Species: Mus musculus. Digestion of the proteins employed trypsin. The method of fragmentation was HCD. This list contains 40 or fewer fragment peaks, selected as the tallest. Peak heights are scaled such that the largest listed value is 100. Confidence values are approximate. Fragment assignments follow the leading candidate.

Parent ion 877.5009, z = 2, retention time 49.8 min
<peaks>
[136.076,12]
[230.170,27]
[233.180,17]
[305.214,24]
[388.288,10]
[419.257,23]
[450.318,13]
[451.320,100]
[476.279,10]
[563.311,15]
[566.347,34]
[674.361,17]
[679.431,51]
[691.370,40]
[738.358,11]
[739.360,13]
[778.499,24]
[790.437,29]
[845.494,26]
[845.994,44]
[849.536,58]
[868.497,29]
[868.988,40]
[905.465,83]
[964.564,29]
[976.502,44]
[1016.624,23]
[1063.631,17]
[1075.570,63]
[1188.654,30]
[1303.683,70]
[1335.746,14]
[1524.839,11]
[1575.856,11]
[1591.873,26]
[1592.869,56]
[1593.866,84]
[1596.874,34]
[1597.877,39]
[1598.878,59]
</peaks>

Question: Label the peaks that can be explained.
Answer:
- y1 +K[+304.2071], 451.32
- y2 +D, 566.35
- y3 +L, 679.43
- y4 +V, 778.50
- y5 +A, 849.54
- y6 +D, 964.56
- y7 +V, 1063.63
- y10 +GSQ, 1335.75
- b1 +[+304.2071]-N, 419.26
- b2 +G, 476.28
- b3 +S, 563.31
- b4 +Q, 691.37
- b5 +V, 790.44
- b6 +D, 905.47
- b7 +A, 976.50
- b8 +V, 1075.57
- b9 +L, 1188.65
- b10 +D, 1303.68
- prec-H2O²⁺, 868.50
- prec-NH3²⁺, 868.99
- tag ion, 305.21

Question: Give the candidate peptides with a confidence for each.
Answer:
1) [+304.2071]-NGSQVDAVLDK[+304.2071] - near certain, 99%

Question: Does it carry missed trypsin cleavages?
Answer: None.

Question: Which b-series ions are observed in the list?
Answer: b1, b2, b3, b4, b5, b6, b7, b8, b9 and b10.

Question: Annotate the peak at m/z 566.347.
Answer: mz=566.347; ion=y2; description=the last 2 residues (DK), charge 1+

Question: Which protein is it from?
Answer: Intermembrane lipid transfer protein VPS13C (Vps13c, Q8BX70), residues 2032 to 2042.